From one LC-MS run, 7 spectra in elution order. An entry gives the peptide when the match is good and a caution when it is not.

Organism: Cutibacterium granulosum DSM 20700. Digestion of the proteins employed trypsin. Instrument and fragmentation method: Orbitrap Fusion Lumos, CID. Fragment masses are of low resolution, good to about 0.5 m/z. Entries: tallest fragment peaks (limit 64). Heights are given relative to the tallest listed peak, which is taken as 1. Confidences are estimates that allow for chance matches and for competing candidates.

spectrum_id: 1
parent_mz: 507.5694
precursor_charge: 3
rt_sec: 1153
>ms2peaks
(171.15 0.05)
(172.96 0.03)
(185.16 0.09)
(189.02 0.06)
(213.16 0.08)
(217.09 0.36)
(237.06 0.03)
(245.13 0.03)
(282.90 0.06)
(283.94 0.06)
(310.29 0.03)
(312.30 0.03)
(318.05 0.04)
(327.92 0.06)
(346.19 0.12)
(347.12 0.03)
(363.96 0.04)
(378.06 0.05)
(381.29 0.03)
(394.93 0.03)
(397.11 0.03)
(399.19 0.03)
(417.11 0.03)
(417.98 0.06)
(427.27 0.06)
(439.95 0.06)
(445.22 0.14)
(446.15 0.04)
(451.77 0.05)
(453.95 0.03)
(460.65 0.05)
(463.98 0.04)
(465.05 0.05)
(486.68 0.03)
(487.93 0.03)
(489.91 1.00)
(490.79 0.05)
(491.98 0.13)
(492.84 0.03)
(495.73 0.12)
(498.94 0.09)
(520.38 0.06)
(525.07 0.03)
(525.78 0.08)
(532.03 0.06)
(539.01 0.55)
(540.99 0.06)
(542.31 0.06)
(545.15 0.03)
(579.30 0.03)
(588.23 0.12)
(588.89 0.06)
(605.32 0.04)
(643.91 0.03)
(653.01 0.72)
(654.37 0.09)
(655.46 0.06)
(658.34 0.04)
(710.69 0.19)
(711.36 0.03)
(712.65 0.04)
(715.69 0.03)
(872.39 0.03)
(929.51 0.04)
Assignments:
495.73 → y9^2+
539.01 → y10^2+ +S
588.23 → y11^2+ +V
653.01 → y12^2+ +E
710.69 → y13^2+ +D
217.09 → b2 +TD
346.19 → b3 +E
445.22 → b4 +V
446.15 → b4 isotope
Likeliest peptide: TDEVSM[+15.9949]AHEATVSK
Posterior probability: 99%
Chemical formula: C61H101N17O26S; Bonds covered: 5 of 13; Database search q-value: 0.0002

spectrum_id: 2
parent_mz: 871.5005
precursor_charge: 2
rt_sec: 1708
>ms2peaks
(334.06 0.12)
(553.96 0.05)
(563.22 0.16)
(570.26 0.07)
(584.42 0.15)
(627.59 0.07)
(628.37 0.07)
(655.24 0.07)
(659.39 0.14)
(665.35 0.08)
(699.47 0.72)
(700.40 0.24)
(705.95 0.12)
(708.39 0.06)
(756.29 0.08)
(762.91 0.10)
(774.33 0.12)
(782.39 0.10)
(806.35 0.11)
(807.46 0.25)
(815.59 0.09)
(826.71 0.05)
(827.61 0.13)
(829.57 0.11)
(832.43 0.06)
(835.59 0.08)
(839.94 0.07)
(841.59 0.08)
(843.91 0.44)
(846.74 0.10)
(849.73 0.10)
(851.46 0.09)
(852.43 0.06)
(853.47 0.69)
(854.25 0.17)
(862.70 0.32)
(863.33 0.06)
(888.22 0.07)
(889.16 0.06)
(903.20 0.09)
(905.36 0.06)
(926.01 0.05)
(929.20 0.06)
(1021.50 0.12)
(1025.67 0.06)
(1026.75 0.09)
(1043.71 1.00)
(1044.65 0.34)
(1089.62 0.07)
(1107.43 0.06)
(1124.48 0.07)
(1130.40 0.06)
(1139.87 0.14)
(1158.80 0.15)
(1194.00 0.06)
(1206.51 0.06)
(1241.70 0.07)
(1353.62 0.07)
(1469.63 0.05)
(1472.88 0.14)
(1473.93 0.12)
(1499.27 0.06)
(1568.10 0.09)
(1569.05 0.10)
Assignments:
659.39 → y6
829.57 → y8 +AV
1043.71 → y10 +TI
1158.80 → y11 +D
1472.88 → y14 +KGE
584.42 → b5
699.47 → b6 +D
1241.70 → b12
1568.10 → b15 +NVL
1025.67 → y10-H2O
1026.75 → y10-NH3
782.39 → b7-H2O
862.70 → parent-H2O^2+
700.40 → b6 isotope
1044.65 → y10 isotope
1473.93 → y14 isotope
1569.05 → b15 isotope
Likeliest peptide: IRKGEDTIAVTGNVLR
Posterior probability: 90%
Chemical formula: C74H132N24O24; Bonds covered: 7 of 15; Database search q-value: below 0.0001; Taxon: Cutibacterium granulosum

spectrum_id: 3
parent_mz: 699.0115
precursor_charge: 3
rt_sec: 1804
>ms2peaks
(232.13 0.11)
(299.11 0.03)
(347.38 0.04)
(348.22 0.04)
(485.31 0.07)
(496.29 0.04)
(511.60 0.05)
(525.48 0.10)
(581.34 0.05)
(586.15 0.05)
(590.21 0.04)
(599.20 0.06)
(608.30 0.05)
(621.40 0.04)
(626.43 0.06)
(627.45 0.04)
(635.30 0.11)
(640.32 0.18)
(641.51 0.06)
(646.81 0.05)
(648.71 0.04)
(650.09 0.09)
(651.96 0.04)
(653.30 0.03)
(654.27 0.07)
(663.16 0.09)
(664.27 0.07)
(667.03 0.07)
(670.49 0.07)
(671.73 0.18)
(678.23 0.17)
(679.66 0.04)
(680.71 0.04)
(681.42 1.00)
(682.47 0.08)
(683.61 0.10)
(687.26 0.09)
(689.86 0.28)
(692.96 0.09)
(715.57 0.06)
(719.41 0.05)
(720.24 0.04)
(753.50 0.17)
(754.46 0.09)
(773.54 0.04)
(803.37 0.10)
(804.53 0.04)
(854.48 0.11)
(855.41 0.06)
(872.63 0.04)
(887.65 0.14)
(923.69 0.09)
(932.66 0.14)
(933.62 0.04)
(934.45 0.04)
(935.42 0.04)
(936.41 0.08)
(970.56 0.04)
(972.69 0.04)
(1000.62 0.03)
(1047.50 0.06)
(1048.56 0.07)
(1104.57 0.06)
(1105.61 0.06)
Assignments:
232.13 → y2 +GR
640.32 → y6
753.50 → y7 +I
854.48 → y8 +T
1048.56 → y10 +GH
581.34 → y11^2+ +I
646.81 → y12^2+ +M
934.45 → b8
1047.50 → b9 +I
1104.57 → b10 +G
621.40 → b11^2+ +H
671.73 → b12^2+ +T
932.66 → b17^2+
923.69 → b17-H2O^2+
803.37 → b7 or y15^2+
692.96 → parent-H2O^3+
641.51 → y6 isotope
754.46 → y7 isotope
855.41 → y8 isotope
Likeliest peptide: RSM[+15.9949]VTPDMIGHTIGVHDGR
Posterior probability: 98%
Chemical formula: C86H143N29O28S2; Bonds covered: 8 of 18; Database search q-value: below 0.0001; Taxon: Cutibacterium granulosum

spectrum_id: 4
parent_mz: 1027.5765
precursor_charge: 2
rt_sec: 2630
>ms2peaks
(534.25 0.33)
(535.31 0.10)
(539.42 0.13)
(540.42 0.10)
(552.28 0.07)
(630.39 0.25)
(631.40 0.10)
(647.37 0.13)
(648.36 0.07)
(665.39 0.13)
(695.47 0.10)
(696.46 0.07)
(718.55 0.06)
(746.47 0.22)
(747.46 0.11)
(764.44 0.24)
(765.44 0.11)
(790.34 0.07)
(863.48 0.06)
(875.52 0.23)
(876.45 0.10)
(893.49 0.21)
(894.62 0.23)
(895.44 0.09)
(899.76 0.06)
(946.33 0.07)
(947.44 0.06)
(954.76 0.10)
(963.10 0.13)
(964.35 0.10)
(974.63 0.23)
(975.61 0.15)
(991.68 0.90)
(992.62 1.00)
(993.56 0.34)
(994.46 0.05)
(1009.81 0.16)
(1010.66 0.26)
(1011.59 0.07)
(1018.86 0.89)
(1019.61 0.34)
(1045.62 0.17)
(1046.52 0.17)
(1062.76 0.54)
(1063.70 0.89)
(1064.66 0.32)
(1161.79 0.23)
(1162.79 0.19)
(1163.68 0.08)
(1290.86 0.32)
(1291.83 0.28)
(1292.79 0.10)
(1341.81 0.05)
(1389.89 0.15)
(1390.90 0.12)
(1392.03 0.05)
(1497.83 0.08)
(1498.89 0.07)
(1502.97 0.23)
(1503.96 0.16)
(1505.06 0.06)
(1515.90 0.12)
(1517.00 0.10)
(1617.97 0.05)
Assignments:
539.42 → y5
894.62 → y8 +QAR
991.68 → y9 +P
1062.76 → y10 +A
1161.79 → y11 +V
1290.86 → y12 +E
1389.89 → y13 +V
1502.97 → y14 +L
1617.97 → y15 +D
963.10 → y18^2+ +HGL
552.28 → b5
665.39 → b6 +L
764.44 → b7 +V
893.49 → b8 +E
992.62 → b9 +V
1063.70 → b10 +A
1515.90 → b14
534.25 → b5-H2O
647.37 → b6-H2O
746.47 → b7-H2O
875.52 → b8-H2O
1045.62 → b10-H2O
1341.81 → b13-H2O
1497.83 → b14-H2O
695.47 → y6 or y13^2+
974.63 → y9-NH3 or b9-H2O
1018.86 → parent-H2O^2+
535.31 → b5-H2O isotope
747.46 → b7-H2O isotope
765.44 → b7 isotope
876.45 → b8-H2O isotope
895.44 → y8 isotope
993.56 → b9 isotope
1064.66 → b10 isotope
1162.79 → y11 isotope
1291.83 → y12 isotope
1390.90 → y13 isotope
1503.96 → y14 isotope
1517.00 → b14 isotope
Likeliest peptide: EHGLDLVEVAPQARPPVVK
Posterior probability: 99%
Chemical formula: C92H152N26O27; Bonds covered: 10 of 18; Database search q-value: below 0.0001; Taxon: Cutibacterium granulosum

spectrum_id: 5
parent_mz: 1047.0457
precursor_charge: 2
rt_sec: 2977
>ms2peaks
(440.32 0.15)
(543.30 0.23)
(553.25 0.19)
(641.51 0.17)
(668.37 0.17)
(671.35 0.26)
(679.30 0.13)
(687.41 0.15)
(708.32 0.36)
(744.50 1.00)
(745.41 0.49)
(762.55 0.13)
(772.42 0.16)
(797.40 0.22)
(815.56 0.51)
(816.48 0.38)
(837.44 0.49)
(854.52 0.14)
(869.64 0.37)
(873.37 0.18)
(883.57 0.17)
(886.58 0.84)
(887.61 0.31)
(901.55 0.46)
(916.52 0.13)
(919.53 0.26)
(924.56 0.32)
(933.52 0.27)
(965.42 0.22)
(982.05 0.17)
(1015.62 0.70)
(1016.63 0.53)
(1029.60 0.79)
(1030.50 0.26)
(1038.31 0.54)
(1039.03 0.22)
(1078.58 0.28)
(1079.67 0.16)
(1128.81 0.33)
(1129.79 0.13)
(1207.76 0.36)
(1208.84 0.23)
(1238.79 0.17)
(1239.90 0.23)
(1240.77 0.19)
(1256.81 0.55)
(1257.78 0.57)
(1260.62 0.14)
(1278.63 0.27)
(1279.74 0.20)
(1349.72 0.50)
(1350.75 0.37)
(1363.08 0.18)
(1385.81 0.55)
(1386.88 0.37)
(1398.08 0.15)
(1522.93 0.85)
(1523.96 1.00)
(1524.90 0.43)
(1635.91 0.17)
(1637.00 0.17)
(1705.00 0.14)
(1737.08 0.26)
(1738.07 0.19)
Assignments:
687.41 → y6
744.50 → y7 +G
815.56 → y8 +A
886.58 → y9 +A
1015.62 → y10 +E
1128.81 → y11 +I
1256.81 → y12 +Q
1385.81 → y13 +E
1522.93 → y14 +H
1635.91 → y15 +L
1737.08 → y16 +T
708.32 → b6
837.44 → b7 +E
965.42 → b8 +Q
1078.58 → b9 +I
1207.76 → b10 +E
1278.63 → b11 +A
1349.72 → b12 +A
1705.00 → b16
1238.79 → y12-H2O
440.32 → b4-H2O
553.25 → b5-H2O
1260.62 → b11-H2O
543.30 → a5
1038.31 → parent-H2O^2+
745.41 → y7 isotope
887.61 → y9 isotope
1016.63 → y10 isotope
1079.67 → b9 isotope
1129.79 → y11 isotope
1208.84 → b10 isotope
1279.74 → b11 isotope
1350.75 → b12 isotope
1386.88 → y13 isotope
1523.96 → y14 isotope
1637.00 → y15 isotope
1738.07 → y16 isotope
Likeliest peptide: MPQTLHEQIEAAGGQILTR
Posterior probability: 99%
Chemical formula: C89H149N27O29S; Bonds covered: 12 of 18; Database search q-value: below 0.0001

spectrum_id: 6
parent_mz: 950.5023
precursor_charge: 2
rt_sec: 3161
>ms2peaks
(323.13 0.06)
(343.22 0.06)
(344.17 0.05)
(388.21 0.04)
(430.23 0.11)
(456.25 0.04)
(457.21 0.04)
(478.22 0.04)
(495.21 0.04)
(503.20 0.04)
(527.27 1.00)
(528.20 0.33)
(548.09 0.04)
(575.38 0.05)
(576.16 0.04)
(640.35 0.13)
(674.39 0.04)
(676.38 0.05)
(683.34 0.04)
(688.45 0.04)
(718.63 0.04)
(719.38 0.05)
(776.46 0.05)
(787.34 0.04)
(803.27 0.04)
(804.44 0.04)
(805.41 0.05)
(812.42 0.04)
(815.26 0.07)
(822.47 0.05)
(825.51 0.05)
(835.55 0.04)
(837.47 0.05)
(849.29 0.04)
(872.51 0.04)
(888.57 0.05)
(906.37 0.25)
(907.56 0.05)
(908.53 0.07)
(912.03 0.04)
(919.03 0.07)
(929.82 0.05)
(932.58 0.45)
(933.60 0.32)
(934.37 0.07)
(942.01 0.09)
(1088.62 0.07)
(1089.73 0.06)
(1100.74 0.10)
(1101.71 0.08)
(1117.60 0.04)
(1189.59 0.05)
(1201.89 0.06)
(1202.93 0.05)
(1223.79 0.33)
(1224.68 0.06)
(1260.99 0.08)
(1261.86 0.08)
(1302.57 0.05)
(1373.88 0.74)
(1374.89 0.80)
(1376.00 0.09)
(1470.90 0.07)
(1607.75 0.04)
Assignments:
430.23 → y4
640.35 → y6 +LP
812.42 → y8 +TA
1088.62 → b11
1189.59 → b12 +T
1470.90 → b15 +ALP
527.27 → y5 or b6
1373.88 → y13 or b14
1089.73 → b11 isotope
Likeliest peptide: LGPTGTDHPLVTALPPQGE
Posterior probability: 70%

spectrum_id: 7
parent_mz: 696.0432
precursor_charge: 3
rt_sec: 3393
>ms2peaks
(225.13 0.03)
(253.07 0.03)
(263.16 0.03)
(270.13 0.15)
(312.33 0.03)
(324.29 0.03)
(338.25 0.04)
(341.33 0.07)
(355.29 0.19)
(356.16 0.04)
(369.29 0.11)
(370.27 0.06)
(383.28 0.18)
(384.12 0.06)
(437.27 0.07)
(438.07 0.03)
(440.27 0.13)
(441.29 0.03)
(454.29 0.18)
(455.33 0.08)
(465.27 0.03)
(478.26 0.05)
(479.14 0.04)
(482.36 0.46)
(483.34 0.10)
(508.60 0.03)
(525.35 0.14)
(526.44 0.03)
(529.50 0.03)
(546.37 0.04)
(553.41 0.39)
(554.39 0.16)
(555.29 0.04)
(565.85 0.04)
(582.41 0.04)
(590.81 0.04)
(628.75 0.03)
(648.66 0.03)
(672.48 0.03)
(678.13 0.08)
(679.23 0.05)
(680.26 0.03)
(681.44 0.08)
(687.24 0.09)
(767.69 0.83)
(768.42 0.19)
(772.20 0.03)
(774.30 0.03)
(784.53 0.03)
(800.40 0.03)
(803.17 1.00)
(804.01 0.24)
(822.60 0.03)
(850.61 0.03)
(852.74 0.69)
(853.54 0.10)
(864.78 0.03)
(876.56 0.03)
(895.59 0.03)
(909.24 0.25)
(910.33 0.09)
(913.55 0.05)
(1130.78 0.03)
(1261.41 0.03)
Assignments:
784.53 → y7
767.69 → y14^2+
803.17 → y15^2+ +A
852.74 → y16^2+ +V
909.24 → y17^2+ +L
270.13 → b3 +LGV
383.28 → b4 +L
482.36 → b5 +V
553.41 → b6 +A
822.60 → b9 +PGD
355.29 → a4
454.29 → a5
525.35 → a6
384.12 → b4 isotope
483.34 → b5 isotope
554.39 → b6 isotope
Likeliest peptide: LGVLVAPGDFYVAGTSQHVR
Posterior probability: 90%
Chemical formula: C95H148N26O27; Bonds covered: 6 of 19; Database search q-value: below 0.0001